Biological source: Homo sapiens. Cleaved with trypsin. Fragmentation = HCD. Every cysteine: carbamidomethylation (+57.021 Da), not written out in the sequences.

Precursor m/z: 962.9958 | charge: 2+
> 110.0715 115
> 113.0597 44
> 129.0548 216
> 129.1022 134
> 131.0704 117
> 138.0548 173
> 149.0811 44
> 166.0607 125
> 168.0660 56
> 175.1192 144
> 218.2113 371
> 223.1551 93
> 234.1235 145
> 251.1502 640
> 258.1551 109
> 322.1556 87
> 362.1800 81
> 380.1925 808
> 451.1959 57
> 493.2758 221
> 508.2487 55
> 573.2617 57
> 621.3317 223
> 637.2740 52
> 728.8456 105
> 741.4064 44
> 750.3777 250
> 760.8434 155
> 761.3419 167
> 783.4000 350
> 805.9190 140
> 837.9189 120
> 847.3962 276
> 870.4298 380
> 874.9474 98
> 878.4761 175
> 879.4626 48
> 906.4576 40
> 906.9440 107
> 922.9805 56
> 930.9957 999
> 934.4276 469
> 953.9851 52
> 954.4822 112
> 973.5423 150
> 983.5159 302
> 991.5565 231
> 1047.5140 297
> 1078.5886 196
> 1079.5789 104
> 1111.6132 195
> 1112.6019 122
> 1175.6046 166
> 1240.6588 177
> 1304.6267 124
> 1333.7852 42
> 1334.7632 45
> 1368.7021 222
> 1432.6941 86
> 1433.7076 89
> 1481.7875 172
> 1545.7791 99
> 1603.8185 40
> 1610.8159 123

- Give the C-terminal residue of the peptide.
  That is arginine (R).

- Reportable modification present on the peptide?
  Yes, the following: oxidation on M15.

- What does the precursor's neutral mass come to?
  The calculation (m/z − 1.00728) × 2 returns 1923.977 Da.

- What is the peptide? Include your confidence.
  LHELQEKLSPLGEEM[Oxidation]R - 0.99

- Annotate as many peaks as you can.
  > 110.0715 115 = H immonium
> 113.0597 44 = n/a
> 129.0548 216 = n/a
> 129.1022 134 = n/a
> 131.0704 117 = n/a
> 138.0548 173 = n/a
> 149.0811 44 = n/a
> 166.0607 125 = n/a
> 168.0660 56 = n/a
> 175.1192 144 = y1
> 218.2113 371 = n/a
> 223.1551 93 = a2
> 234.1235 145 = n/a
> 251.1502 640 = b2
> 258.1551 109 = y2-CH4SO
> 322.1556 87 = y2
> 362.1800 81 = b3-H2O
> 380.1925 808 = b3
> 451.1959 57 = y3
> 493.2758 221 = b4
> 508.2487 55 = int. HELQ
> 573.2617 57 = y5-CH4SO
> 621.3317 223 = b5
> 637.2740 52 = n/a
> 728.8456 105 = n/a
> 741.4064 44 = n/a
> 750.3777 250 = b6
> 760.8434 155 = n/a
> 761.3419 167 = n/a
> 783.4000 350 = y7-CH4SO
> 805.9190 140 = y14-CH4SO 2+
> 837.9189 120 = y14 2+
> 847.3962 276 = y7
> 870.4298 380 = y8-CH4SO
> 874.9474 98 = n/a
> 878.4761 175 = b7
> 879.4626 48 = n/a
> 906.4576 40 = y15 2+
> 906.9440 107 = n/a
> 922.9805 56 = n/a
> 930.9957 999 = p-CH4SO 2+
> 934.4276 469 = y8
> 953.9851 52 = p-H2O 2+
> 954.4822 112 = p-NH3 2+
> 973.5423 150 = b8-H2O
> 983.5159 302 = y9-CH4SO
> 991.5565 231 = b8
> 1047.5140 297 = y9
> 1078.5886 196 = b9
> 1079.5789 104 = n/a
> 1111.6132 195 = y10-CH4SO
> 1112.6019 122 = n/a
> 1175.6046 166 = y10
> 1240.6588 177 = y11-CH4SO
> 1304.6267 124 = n/a
> 1333.7852 42 = n/a
> 1334.7632 45 = n/a
> 1368.7021 222 = y12-CH4SO
> 1432.6941 86 = y12
> 1433.7076 89 = y12 iso1
> 1481.7875 172 = y13-CH4SO
> 1545.7791 99 = y13
> 1603.8185 40 = b14
> 1610.8159 123 = n/a